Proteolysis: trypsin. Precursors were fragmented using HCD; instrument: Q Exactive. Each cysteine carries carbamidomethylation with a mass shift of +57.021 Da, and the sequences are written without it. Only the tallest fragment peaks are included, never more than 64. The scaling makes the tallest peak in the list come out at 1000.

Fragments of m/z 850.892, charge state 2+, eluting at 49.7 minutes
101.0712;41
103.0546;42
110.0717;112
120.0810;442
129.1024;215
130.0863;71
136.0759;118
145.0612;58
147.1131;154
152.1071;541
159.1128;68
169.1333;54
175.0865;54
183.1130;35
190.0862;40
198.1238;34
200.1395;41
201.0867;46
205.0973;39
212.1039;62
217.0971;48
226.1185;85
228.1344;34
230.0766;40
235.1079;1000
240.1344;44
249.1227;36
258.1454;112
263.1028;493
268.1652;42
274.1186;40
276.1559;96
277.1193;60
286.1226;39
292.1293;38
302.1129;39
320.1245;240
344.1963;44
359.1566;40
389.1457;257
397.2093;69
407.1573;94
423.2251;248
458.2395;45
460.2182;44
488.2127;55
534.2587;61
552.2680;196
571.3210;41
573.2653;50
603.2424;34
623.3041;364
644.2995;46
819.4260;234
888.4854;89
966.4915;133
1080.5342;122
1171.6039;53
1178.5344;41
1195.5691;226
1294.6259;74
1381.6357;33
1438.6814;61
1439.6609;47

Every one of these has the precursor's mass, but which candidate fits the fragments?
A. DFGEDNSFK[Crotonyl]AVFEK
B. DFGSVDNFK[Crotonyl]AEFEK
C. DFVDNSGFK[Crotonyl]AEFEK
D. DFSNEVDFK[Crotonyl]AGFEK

Answer: B

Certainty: almost certain
What each peak is: 120.0810 [immonium F]; 129.1024 [y1-H2O]; 130.0863 [y1-NH3]; 145.0612 [int GS]; 147.1131 [y1]; 201.0867 [int AE]; 205.0973 [int FG]; 230.0766 [int DN]; 235.1079 [a2]; 249.1227 [int EF-CO]; 258.1454 [y2-H2O]; 263.1028 [b2]; 268.1652 [int K[Crotonyl]A]; 276.1559 [y2]; 277.1193 [int EF]; 292.1293 [a3]; 302.1129 [b3-H2O]; 320.1245 [b3]; 344.1963 [int FK[Crotonyl]]; 359.1566 [int GSVD]; 389.1457 [b4-H2O]; 397.2093 [int K[Crotonyl]AE]; 407.1573 [b4]; 423.2251 [y3]; 458.2395 [int NFK[Crotonyl]]; 488.2127 [b5-H2O]; 534.2587 [y4-H2O]; 552.2680 [y4]; 573.2653 [int DNFK[Crotonyl]]; 603.2424 [b6-H2O]; 623.3041 [y5]; 819.4260 [y6]; 966.4915 [y7]; 1080.5342 [y8]; 1178.5344 [y9-NH3]; 1195.5691 [y9]; 1294.6259 [y10]; 1438.6814 [y12]